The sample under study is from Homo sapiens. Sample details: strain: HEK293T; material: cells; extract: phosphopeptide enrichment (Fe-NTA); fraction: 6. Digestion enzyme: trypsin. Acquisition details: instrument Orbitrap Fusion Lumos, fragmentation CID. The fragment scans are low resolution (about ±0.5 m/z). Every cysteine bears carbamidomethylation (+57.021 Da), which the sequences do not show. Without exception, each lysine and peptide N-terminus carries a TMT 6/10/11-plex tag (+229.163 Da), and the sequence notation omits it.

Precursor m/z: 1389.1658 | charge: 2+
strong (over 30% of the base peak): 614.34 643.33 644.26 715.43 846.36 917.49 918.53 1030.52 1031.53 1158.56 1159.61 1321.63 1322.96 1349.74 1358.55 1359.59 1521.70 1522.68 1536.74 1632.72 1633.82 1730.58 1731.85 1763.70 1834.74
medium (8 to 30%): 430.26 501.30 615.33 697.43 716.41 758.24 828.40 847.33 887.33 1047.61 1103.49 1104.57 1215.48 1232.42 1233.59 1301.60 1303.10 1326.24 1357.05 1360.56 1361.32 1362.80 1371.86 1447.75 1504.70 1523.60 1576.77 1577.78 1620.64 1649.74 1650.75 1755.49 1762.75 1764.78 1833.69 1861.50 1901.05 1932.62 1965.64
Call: LSAITMALQYGS[Phospho]ESEEDAALAAAR
Probability: 75%
Could also be: LSAITMALQYGSES[Phospho]EEDAALAAAR [20%]
Positional isomers that this scan does not fully resolve.
Source protein: Protein polybromo-1 (PBRM1, Q86U86)
Location: 342-365
Ions assigned, assuming the first:
ion	m/z
y7	643.33
y8 +D	758.24
y9 +E	887.33
y11 +SE	1103.49
y12 +E	1232.42
b2 +LS	430.26
b4 +AI	614.34
b5 +T	715.43
b6 +M	846.36
b7 +A	917.49
b8 +L	1030.52
b9 +Q	1158.56
b10 +Y	1321.63
y12-NH3	1215.48
y13-H3PO4	1301.60
y14-H3PO4	1358.55
y15-H3PO4	1521.70
y16-H3PO4	1649.74
y16-NH3	1730.58
y17-H3PO4	1762.75
y18-H3PO4	1833.69
b5-H2O	697.43
b6-H2O	828.40
b12-H3PO4	1447.75
b13-H3PO4	1576.77
y5 or b3	501.30
b4 isotope	615.33
y7 isotope	644.26
b5 isotope	716.41
b6 isotope	847.33
b7 isotope	918.53
b8 isotope	1031.53
y11 isotope	1104.57
y12 isotope	1233.59